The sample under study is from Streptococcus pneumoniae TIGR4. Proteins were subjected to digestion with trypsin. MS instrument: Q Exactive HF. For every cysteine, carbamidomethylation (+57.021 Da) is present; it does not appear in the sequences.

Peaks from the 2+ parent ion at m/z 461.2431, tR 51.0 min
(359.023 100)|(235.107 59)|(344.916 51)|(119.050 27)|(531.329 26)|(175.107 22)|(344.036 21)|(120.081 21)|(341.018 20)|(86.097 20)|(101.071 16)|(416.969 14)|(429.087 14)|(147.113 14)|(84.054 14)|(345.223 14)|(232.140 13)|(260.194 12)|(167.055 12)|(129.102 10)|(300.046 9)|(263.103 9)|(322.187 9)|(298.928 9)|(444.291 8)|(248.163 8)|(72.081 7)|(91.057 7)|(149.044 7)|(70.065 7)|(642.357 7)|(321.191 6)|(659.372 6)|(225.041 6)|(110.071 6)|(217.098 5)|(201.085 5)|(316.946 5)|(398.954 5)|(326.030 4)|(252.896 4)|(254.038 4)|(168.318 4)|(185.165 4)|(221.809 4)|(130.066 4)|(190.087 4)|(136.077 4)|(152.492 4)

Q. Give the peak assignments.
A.
| m/z | ion |
|---|---|
| 72.08 | Imm-V |
| 86.10 | Imm-L/I |
| 101.07 | Imm-Q |
| 120.08 | Imm-F |
| 232.14 | y2 |
| 235.11 | a2 |
| 263.10 | b2 |
| 321.19 | y6-H2O++ |
| 345.22 | y3 |
| 444.29 | y4 |
| 531.33 | y5 |
| 642.36 | y6-NH3 |
| 659.37 | y6 |

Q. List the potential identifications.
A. DFQSVIGR, 99%